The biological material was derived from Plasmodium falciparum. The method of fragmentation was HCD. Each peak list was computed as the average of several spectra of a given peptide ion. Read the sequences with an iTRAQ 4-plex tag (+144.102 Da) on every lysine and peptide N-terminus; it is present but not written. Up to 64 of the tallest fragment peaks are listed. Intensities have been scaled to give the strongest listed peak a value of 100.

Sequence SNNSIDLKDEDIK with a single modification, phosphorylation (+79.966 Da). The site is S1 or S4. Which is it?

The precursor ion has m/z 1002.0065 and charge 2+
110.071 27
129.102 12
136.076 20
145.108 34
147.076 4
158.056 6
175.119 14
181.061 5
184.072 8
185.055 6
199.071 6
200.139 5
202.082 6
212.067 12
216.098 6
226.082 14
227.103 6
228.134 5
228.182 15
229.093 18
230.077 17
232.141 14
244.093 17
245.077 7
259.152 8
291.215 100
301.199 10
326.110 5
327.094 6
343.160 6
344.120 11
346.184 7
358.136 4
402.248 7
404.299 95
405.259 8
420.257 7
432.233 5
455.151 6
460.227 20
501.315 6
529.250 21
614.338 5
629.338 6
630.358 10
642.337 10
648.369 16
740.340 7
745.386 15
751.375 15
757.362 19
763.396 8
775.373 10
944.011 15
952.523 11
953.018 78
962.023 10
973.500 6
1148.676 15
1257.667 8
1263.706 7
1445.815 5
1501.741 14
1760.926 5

Compatible with b1 at 232.141, b2 at 346.184 and b3 at 460.227: S4. Not compatible: S1. site: S4 | peptide: SNNS[+79.9663]IDLKDEDIK.

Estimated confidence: confident, 99%
Fragment ions: {"y1": 291.22, "y2": 404.30, "precursor-H3PO4++": 953.02, "tag ion": 145.11, "b4-H3PO4": 529.25, "b3": 460.23, "b6-H3PO4": 757.36, "NN internal": 229.09, "y4": 648.37, "y5-H2O": 745.39, "y7": 1148.68, "b11-H3PO4++": 751.38, "b11-H3PO4": 1501.74, "b1": 232.14, "y4-H2O": 630.36, "b5-H3PO4": 642.34, "b9-H3PO4": 1257.67, "y5": 763.40, "y8": 1263.71, "b2": 346.18, "DE internal": 245.08, "y3-H2O": 501.32, "b9-H3PO4++": 629.34, "a3": 432.23, "y10-H3PO4": 1445.82}